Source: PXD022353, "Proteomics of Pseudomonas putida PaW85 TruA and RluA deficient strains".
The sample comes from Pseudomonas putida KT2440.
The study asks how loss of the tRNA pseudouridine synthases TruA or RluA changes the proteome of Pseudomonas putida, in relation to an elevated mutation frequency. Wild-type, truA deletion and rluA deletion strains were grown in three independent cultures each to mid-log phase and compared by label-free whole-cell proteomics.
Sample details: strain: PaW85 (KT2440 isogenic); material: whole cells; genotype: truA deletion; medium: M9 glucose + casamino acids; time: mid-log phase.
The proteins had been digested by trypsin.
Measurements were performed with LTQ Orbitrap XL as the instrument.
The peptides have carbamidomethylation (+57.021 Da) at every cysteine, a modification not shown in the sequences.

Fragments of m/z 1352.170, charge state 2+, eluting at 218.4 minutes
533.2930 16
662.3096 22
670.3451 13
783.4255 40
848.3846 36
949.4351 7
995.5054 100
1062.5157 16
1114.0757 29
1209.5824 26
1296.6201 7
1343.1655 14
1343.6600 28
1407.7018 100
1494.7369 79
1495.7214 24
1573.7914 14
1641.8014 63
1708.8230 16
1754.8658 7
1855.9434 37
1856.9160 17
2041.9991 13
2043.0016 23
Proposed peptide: VFDDGKWTLFSPSEVPDLHDLTGK
Estimated probability: 90%
Modified residues: none
Theoretical neutral mass: 2702.3228 Da
Bonds covered: 11 of 23
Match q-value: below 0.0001
Peak annotations:
y5	533.2930
y6	670.3451
y7	783.4255
y9	995.5054
y13	1407.7018
y14	1494.7369
y15	1641.8014
y16	1754.8658
y17	1855.9434
y18	2041.9991
y20++	1114.0757
b6	662.3096
b7	848.3846
b8	949.4351
b9	1062.5157
b10	1209.5824
b11	1296.6201
b15	1708.8230
precursor-H2O++	1343.1655
precursor-NH3++	1343.6600
y18 M+1	2043.0016